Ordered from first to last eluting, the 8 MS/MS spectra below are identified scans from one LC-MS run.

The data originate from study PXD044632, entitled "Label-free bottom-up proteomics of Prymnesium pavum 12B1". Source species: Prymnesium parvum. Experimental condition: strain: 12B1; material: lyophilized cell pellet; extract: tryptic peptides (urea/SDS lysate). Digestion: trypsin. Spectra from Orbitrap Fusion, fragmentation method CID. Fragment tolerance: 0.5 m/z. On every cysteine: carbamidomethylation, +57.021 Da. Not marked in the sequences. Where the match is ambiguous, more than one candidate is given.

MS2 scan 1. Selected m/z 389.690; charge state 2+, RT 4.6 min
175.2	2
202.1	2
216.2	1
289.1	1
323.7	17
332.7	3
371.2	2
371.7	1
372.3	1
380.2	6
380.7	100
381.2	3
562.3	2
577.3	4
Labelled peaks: 577.3 (y5+), 332.7 (y6++), 202.1 (b3+), 323.7 (y6-H2O++), 380.7 (parent-H2O++)
First choice: GGSPTMTK
Estimated probability: 90%

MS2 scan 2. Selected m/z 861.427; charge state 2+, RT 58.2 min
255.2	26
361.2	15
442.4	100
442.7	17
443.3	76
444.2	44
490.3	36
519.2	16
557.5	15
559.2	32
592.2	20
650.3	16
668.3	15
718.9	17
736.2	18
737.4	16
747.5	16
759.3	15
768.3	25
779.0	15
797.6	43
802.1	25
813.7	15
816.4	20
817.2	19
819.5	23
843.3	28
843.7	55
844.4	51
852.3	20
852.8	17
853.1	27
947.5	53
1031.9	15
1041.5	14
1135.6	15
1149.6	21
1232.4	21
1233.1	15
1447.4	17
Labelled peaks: 490.3 (y4+), 747.5 (y6+), 947.5 (y8+), 1149.6 (y10+), 718.9 (y13++), 1232.4 (b12+), 1447.4 (b14+), 843.3 (y7-NH3+), 844.4 (b9-H2O+), 852.3 (parent-H2O++)
First choice: DVALSSTTSLEQSQQK
Estimated probability: 90%

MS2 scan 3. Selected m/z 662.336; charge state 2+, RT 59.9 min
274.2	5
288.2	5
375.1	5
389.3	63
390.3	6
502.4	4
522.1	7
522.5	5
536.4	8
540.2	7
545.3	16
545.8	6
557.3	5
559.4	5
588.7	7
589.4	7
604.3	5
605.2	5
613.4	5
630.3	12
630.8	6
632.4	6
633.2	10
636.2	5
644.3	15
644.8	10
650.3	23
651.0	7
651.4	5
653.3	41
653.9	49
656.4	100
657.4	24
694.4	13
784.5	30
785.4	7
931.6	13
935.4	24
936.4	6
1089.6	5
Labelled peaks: 288.2 (y2+), 389.3 (y3+), 502.4 (y4+), 559.4 (y5+), 656.4 (y6+), 784.5 (y7+), 931.6 (y8+), 1089.6 (y10+), 545.3 (y10++), 540.2 (b5+), 935.4 (b9+), 274.2 (b3-H2O+), 375.1 (b4-H2O+), 650.3 (b6-H2O+), 653.3 (parent-H2O++), 390.3 (y3+ iso1), 657.4 (y6+ iso1), 785.4 (y7+ iso1), 936.4 (b9+ iso1)
First choice: FSGTM[Oxidation]QPGITLR
Estimated probability: 99%

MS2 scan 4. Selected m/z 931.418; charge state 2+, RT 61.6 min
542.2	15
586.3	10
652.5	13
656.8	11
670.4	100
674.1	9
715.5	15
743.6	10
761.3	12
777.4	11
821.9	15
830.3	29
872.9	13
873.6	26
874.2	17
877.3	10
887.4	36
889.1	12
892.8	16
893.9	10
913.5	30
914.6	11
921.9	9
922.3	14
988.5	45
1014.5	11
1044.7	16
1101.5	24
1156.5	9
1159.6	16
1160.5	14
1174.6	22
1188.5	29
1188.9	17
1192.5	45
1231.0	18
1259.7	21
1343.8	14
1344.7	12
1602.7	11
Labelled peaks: 670.4 (y6+), 830.3 (y7+), 887.4 (y8+), 988.5 (y9+), 1101.5 (y10+), 1188.5 (y11+), 1259.7 (y12+), 674.1 (b7+), 761.3 (b8+), 874.2 (b9+), 1192.5 (b12+), 1602.7 (b16+), 586.3 (b6-NH3+), 1014.5 (b11-H2O+), 922.3 (parent-H2O++)
First choice: AEGCNAASLTGCPPTDLK
Estimated probability: 90%

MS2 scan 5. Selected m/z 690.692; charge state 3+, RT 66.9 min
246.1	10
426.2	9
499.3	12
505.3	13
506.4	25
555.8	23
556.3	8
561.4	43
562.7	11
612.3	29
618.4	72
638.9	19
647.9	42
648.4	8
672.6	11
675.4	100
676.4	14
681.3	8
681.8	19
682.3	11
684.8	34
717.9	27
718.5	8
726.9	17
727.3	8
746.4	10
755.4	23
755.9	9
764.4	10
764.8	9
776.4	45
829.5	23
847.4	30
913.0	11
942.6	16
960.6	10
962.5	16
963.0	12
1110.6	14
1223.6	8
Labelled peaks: 246.1 (y2+), 561.4 (y5+), 618.4 (y6+), 675.4 (y7+), 776.4 (y8+), 847.4 (y9+), 960.6 (y10+), 499.3 (b9++), 1110.6 (b10+), 555.8 (b10++), 1223.6 (b11+), 612.3 (b11++), 647.9 (b12++), 726.9 (b14++), 755.4 (b15++), 962.5 (b19++), 829.5 (y9-H2O+), 942.6 (y10-H2O+), 638.9 (b12-H2O++), 717.9 (b14-H2O++), 746.4 (b15-H2O++), 684.8 (parent-H2O+++), 676.4 (y7+ iso1)
First choice: VM[Oxidation]THPSTNILLATGGPAM[Oxidation]VK
Estimated probability: 90%

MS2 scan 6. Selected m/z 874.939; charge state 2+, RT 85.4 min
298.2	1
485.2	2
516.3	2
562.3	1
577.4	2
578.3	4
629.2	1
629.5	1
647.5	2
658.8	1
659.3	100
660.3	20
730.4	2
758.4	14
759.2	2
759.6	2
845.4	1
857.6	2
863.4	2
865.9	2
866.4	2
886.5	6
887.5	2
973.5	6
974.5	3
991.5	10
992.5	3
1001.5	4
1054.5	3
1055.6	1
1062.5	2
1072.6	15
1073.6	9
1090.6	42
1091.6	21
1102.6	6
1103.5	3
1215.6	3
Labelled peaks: 562.3 (y5+), 659.3 (y6+), 758.4 (y7+), 886.5 (y9+), 1001.5 (y10+), 1102.6 (y11+), 1215.6 (y12+), 647.5 (b6+), 863.4 (b8+), 991.5 (b10+), 1090.6 (b11+), 298.2 (b3-H2O+), 516.3 (b5-H2O+), 845.4 (b8-H2O+), 973.5 (b10-H2O+), 1072.6 (b11-H2O+), 865.9 (parent-H2O++), 660.3 (y6+ iso1), 887.5 (y9+ iso1), 992.5 (b10+ iso1), 1073.6 (b11-H2O+ iso1), 1091.6 (b11+ iso1), 1103.5 (y11+ iso1)
First choice: TLTFAITDGAVPSNEGR
Estimated probability: 90%

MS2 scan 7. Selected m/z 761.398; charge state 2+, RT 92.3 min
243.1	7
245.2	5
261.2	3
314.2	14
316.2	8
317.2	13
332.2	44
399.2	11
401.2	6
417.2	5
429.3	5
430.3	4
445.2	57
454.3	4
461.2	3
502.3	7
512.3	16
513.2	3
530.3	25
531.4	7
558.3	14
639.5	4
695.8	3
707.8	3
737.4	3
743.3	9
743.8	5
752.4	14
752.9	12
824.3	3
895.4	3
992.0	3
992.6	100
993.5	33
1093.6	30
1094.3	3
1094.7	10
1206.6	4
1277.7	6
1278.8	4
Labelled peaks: 461.2 (y5+), 737.4 (y7+), 824.3 (y8+), 895.4 (y9+), 992.6 (y10+), 1093.6 (y11+), 1206.6 (y12+), 1277.7 (y13+), 639.5 (y13++), 245.2 (b2+), 316.2 (b3+), 429.3 (b4+), 530.3 (b5+), 512.3 (b5-H2O+), 401.2 (a4+), 502.3 (a5+), 752.4 (parent-H2O++), 513.2 (b5-H2O+ iso1), 531.4 (b5+ iso1), 993.5 (y10+ iso1), 1278.8 (y13+ iso1)
First choice: LMALTPASYIGDAAK
Estimated probability: 99%

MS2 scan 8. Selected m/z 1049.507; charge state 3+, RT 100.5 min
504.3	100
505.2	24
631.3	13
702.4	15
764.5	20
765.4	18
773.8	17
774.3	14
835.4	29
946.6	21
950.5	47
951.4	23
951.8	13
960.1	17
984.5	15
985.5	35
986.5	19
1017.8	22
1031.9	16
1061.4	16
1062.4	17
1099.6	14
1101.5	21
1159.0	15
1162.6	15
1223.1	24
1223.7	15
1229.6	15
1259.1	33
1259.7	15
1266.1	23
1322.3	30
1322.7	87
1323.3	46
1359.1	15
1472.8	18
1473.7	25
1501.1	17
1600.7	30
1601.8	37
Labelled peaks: 504.3 (y4+), 764.5 (y6+), 835.4 (y7+), 950.5 (y8+), 1162.6 (y10+), 773.8 (y14++), 1101.5 (y21++), 1159.0 (y22++), 1223.1 (y23++), 1323.3 (y25++), 1359.1 (y26++), 631.3 (b6+), 702.4 (b7+), 946.6 (b9+), 1061.4 (b10+), 1229.6 (b12+), 1472.8 (b15+), 1600.7 (b16+), 1322.3 (b26++), 1501.1 (b29++), 505.2 (y4+ iso1), 951.4 (y8+ iso1)
First choice: AFVIAEAEDDPAGDAKPDATLVDAM[Oxidation]LPLM[Oxidation]K
Estimated probability: 99%